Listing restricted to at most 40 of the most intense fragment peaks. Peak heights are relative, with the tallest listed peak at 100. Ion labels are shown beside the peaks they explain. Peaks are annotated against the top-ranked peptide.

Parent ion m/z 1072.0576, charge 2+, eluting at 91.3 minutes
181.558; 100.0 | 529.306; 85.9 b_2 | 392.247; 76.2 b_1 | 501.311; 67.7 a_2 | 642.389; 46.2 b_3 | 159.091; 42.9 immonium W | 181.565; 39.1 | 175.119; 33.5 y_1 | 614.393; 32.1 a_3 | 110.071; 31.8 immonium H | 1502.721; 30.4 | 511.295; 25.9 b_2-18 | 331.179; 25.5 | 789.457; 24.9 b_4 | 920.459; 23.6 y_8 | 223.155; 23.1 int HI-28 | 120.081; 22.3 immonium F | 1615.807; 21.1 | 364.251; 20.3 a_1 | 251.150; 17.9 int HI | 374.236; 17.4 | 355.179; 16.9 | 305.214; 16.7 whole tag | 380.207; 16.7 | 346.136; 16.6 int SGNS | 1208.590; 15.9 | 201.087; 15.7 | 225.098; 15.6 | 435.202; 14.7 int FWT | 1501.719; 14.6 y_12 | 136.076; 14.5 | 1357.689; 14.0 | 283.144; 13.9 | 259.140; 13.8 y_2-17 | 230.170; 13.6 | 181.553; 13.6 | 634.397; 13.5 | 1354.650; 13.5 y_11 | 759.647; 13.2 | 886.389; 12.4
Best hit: (tmtpro)-SHIFFWTWSGNSLTR
How sure: strong, 90%
Molecular formula: C95[13C]7H144N24[15N]2O25 | Theoretical neutral mass: 2142.0971 Da | Mass error: +1.6 ppm | Share of listed intensity explained: 61% | Bond coverage: 6 of 14 | Protein match: Echinoderm microtubule-associated protein-like 4 (EML4, Q9HC35) | Protein positions: 431-445 | Protein's organism: Homo sapiens | Neutral mass: 2142.101 Da

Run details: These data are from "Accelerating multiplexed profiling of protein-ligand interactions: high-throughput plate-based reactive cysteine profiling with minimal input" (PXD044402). The sample was sourced from Homo sapiens. Sample details: strain: HEK293T; material: cell lysate; extract: DBIA-labelled cysteine peptides, streptavidin enrichment. The protease used was trypsin. MS2 spectra: HCD, acquired on Orbitrap Eclipse.